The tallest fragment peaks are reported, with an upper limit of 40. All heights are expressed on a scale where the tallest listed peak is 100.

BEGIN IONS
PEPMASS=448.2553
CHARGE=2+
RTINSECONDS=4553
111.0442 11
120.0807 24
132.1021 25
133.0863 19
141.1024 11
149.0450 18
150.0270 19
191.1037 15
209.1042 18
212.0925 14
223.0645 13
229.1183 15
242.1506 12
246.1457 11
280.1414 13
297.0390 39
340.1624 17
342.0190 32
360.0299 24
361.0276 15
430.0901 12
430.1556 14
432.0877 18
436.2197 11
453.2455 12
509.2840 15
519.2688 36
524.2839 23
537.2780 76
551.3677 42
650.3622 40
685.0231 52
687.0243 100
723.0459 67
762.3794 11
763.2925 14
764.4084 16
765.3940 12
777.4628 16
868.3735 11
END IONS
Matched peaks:
m/z 132.1021: y(1)
m/z 209.1042: b(2)
m/z 229.1183: y(2)-NH3
m/z 246.1457: y(2)
m/z 280.1414: b(3)
m/z 509.2840: a(6)
m/z 519.2688: b(6)-H2O
m/z 537.2780: b(6)
m/z 650.3622: b(7)
m/z 764.4084: b(8)
Best candidate: AHAGSLLNL
Conf.: very strong
Competing matches: none close
Modifications: none | Elemental formula: C39H66N12O12 | Theoretical neutral mass: 894.4923 Da | Precursor error: +4.2 ppm | Intensity explained: 28% | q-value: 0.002 | Observed mass: 894.496 Da

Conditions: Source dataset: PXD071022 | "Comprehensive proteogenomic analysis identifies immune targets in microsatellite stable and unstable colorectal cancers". The sample was prepared from Homo sapiens. Sample details: material: primary tumor tissue (colon); clinical group: colorectal adenocarcinoma; extract: HLA class I peptides (W6/32 immunoprecipitation). Protease digestion: not performed. Mass spectrometer: Orbitrap Ascend.